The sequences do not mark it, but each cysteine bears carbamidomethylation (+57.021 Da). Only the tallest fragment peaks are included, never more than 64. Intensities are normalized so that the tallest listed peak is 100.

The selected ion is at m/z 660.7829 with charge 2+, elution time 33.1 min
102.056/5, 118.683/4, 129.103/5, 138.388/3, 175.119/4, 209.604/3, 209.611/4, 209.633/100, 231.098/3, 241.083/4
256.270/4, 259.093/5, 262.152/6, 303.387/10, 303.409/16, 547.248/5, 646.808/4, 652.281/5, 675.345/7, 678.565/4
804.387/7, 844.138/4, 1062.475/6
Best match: EEEEEKENER 99%
PTMs: none
Theoretical neutral mass: 1319.5477 Da
Error: +2.7 ppm
Matched intensity: 22%
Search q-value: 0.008
Source protein: Mitochondrial import inner membrane translocase subunit TIM50-C (ttm50, Q9W4V8)
Neutral mass: 1319.551 Da
Residues whose order the peaks leave open: E7-E9
Ions assigned: 102.06 a1; 175.12 y1; 231.10 a2; 241.08 b2-H2O; 259.09 b2; 547.25 y4; 675.35 y5; 804.39 y6; 1062.48 y8

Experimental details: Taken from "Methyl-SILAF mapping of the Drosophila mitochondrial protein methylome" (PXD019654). The material is from Drosophila melanogaster. Proteolysis: trypsin. Peptide fragmentation: HCD.